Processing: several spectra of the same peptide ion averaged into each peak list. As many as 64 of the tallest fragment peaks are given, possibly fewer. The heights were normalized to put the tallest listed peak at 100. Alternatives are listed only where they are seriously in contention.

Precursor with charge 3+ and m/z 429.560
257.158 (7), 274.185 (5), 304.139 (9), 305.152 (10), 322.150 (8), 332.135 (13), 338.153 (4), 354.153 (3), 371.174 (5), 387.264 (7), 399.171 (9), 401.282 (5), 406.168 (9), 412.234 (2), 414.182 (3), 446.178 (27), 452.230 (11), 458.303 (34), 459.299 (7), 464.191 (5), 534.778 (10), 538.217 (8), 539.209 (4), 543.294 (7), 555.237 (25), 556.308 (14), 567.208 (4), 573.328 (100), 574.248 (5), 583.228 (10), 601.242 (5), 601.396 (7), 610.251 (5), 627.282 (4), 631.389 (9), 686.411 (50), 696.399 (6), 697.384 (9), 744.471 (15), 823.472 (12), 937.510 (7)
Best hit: W(ox)FNHIDALVR [firm]
Theoretical neutral mass: 1285.6568 Da
Intensity explained: 66%
Backbone bonds with an ion: 7 of 9
Order not shown by the fragments: W1-F2, V9-R10
Peak identities: 257.158 = y2-NH3; 274.185 = y2; 322.150 = a2; 332.135 = b2-H2O; 387.264 = y3; 399.171 = internal FNH; 406.168 = b6-H2O^2; 412.234 = y7^2; 446.178 = b3-H2O; 458.303 = y4; 459.299 = y4 M+1; 464.191 = b3; 556.308 = y5-NH3; 573.328 = y5; 583.228 = b4-H2O; 601.242 = b4; 686.411 = y6; 823.472 = y7; 937.510 = y8

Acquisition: The sample was taken from Zea mays. For these spectra the fragmentation method was CID.